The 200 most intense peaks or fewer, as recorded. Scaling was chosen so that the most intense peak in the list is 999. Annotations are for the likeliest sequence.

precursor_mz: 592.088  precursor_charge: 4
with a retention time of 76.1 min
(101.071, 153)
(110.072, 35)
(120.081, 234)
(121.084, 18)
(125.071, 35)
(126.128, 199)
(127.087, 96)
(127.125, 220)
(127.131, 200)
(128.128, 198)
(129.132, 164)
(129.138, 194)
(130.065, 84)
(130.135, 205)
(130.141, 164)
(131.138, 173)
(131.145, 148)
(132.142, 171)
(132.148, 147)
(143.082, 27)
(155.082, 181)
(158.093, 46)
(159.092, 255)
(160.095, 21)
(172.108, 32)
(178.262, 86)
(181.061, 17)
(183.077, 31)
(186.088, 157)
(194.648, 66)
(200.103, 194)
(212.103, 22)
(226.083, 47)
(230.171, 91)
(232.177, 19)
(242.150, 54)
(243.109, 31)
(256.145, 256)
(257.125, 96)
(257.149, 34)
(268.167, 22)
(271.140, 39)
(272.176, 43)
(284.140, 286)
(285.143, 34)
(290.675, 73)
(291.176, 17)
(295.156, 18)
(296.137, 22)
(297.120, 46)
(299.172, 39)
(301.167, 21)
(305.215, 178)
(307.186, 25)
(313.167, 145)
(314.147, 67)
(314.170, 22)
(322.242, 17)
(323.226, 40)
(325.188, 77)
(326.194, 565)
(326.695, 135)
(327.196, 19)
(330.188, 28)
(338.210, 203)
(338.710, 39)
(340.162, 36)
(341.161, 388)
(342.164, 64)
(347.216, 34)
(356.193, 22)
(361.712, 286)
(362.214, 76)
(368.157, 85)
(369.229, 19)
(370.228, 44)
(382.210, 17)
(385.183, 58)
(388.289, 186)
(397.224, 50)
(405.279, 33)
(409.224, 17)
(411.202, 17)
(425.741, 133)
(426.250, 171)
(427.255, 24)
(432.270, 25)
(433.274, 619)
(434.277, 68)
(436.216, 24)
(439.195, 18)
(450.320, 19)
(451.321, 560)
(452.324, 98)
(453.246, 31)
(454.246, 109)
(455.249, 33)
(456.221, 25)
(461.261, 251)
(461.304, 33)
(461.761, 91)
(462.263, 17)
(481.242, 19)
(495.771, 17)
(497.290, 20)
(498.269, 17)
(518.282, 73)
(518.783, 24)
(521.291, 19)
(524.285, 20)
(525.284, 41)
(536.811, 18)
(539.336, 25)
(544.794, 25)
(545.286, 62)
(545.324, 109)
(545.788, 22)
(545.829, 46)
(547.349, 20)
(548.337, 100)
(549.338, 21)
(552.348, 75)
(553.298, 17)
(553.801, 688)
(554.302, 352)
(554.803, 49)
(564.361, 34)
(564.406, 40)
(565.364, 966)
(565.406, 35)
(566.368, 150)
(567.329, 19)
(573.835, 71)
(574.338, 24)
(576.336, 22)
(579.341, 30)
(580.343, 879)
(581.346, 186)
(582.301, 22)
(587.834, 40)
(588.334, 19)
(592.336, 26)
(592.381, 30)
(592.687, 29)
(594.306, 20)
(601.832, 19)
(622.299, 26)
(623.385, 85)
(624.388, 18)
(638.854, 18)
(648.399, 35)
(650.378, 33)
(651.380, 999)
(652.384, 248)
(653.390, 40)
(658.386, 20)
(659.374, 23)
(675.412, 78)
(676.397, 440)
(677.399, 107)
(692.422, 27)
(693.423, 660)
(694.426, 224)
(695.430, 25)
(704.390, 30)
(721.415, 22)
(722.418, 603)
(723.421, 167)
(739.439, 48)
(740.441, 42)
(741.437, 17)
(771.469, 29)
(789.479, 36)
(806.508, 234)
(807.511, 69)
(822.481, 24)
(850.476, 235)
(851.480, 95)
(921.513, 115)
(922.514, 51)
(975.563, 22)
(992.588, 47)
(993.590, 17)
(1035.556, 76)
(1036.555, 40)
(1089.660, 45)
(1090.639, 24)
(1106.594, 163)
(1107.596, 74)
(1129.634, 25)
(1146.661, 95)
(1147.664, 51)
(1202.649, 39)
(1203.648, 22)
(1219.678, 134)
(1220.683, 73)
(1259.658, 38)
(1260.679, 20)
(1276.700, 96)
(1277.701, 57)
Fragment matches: b3 651.380 | y2 565.364 | b2 580.343 | y3 693.423 | b1 433.274 | b4 722.418 | y1 451.321 | y3-NH3 676.397 | internal GPW 341.161 | internal PW 284.140 | internal PW-CO 256.145 | imm(W) 159.092 | b3 13C 652.384 | b5 850.476 | imm(F) 120.081 | y4 806.508 | a4 694.426 | tag reporter 127.125 | tag reporter 130.135 | tag reporter 127.131 | tag reporter 126.128 | tag reporter 128.128 | tag reporter 129.138 | internal AQ 200.103 | b2 13C 581.346 | internal GP 155.082 | whole tag 305.215 | tag reporter 131.138 | tag reporter 132.142 | b4 13C 723.421 | tag reporter 129.132 | tag reporter 130.141 | b8 1106.594 | internal AN 186.088 | imm(Q) 101.071 | y2 13C 566.368 | tag reporter 131.145 | tag reporter 132.148 | b9 1219.678 | b6 921.513 | internal IGPW 454.246 | y6^2 545.324 | y3-NH3 13C 677.399 | y2-NH3 548.337 | y1 13C 452.324 | internal GP-CO 127.087 | b10 1276.700 | internal ANA 257.125 | b5 13C 851.480 | y7 1146.661 | a3 623.385 | y3-H2O 675.412 | b7 1035.556 | a2 552.348 | b8 13C 1107.596 | b9 13C 1220.683 | y7^2 573.835 | y4 13C 807.511 | b1 13C 434.277 | internal QAN 314.147 | internal GPW 13C 342.164 | internal AQAN 385.183 | b10 13C 1277.701 | internal IQ 242.150 | b6 13C 922.514 | y7 13C 1147.664 | internal PWI 397.224 | y5 992.588 | y6^2 13C 545.829 | internal AN-CO 158.093 | internal PWIQ 525.284 | b7 13C 1036.555 | p-NH3^4 587.834 | b3 13C2 653.390 | internal AAQ 271.140 | b9-NH3 1202.649 | internal NAI 299.172 | y4-NH3 789.479 | internal PW 13C 285.143 | y3^2 347.216 | internal PW-CO 13C 257.149 | internal IGPW 13C 455.249 | a1 405.279 | internal AQ-CO 172.108 | internal QN 243.109 | internal AA 143.082 | a4 13C 695.430 | y7-NH3 1129.634 | y7^2 13C 574.338 | a5 822.481 | b9-NH3 13C 1203.648 | y5-NH3 975.563 | internal IGP 268.167 | internal IQN 356.193 | y2-NH3 13C 549.338 | imm(W) 13C 160.095 | y2-H2O 547.349 | imm(F) 13C 121.084 | y6-NH3^2 536.811 | a3 13C 624.388 | y5 13C 993.590
Sequence: [TMTpro]-QFAAQANAIGPWIQNK[TMTpro]
Estimated confidence: 99%
Modifications: a TMTpro tag on the N-terminus and a TMTpro tag on K16; Molecular formula: C96[13C]14H171N25[15N]4O28; Calculated mass: 2364.3199 Da; Intensity explained: 72%; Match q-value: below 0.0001; Protein match: Alpha-actinin-2 (Actn2, Q9JI91); Residues: 641-656; Organism: Mus musculus; Measured neutral mass: 2364.323 Da; Stretches of unproven order: none

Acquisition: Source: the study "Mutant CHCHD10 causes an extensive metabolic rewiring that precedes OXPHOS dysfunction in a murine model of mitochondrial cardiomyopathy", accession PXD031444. The biological source of the sample is Mus musculus. Sample details: material: heart. The sample was digested using trypsin. Fragment spectra were generated by HCD and measured on Orbitrap Fusion Lumos.